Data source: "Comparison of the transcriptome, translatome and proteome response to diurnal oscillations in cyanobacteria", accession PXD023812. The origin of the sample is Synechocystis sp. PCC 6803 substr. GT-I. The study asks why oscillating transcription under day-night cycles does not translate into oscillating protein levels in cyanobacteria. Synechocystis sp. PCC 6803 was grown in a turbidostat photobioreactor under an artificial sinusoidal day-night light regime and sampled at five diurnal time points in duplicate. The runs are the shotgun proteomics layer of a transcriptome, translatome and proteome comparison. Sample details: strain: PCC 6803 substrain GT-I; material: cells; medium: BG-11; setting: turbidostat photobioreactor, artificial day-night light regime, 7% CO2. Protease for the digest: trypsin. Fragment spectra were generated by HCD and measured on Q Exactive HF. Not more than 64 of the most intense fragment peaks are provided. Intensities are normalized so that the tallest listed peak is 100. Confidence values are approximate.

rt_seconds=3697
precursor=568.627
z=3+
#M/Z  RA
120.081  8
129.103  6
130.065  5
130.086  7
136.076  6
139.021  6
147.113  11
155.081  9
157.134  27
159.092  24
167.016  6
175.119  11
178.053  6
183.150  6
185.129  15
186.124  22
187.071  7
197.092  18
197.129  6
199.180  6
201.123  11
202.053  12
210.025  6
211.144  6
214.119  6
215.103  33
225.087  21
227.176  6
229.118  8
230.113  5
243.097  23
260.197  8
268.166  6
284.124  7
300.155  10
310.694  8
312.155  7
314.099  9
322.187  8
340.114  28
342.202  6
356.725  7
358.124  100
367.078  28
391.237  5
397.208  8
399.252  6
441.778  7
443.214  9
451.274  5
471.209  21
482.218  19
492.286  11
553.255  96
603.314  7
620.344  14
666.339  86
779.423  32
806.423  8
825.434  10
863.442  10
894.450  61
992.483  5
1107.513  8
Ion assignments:
y1-H2O	129.103
y1-NH3	130.086
y1	147.113
a2	157.134
imm(W)	159.092
b2	185.129
y2	260.197
y3	391.237
y4	492.286
y5-NH3	603.314
y5	620.344
y6	806.423
y7	863.442
y8	992.483
y9	1107.513
Plausible peptides:
- ALIGELDEGWQTMLK [0.99]
Modifications: none
Elemental formula: C76H122N18O24S
Calculated mass: 1702.8600 Da
Explained intensity: 17%
Protein's organism: Synechocystis sp.
Observed mass: 1702.859 Da